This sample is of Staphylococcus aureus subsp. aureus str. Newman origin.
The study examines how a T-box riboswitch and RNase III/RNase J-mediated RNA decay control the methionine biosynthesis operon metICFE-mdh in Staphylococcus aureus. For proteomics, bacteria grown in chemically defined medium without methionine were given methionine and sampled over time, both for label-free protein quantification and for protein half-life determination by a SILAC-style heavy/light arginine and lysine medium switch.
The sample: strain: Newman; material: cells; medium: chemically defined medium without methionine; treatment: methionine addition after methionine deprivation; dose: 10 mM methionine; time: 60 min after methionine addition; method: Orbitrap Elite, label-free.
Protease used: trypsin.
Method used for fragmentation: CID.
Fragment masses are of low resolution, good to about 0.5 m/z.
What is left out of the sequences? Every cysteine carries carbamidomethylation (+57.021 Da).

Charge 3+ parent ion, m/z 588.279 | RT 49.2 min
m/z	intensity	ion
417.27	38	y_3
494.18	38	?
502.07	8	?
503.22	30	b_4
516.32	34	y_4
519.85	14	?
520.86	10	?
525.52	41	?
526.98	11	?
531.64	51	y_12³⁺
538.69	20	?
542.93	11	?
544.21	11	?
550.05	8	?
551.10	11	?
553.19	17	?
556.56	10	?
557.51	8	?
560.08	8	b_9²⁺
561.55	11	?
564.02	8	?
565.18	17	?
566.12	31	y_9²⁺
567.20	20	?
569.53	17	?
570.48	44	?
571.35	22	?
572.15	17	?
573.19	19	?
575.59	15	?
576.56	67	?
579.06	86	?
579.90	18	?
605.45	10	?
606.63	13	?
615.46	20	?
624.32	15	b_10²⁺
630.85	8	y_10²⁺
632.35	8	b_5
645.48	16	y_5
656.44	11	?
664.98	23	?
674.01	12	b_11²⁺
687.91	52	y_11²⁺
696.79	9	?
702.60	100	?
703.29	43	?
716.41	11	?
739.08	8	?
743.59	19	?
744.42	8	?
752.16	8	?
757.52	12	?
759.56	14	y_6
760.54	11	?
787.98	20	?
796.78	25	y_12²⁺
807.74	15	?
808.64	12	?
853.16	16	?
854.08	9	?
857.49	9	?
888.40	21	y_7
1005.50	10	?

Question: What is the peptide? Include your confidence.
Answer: GLW(diox)NEDKENEVIER (prob. 0.90)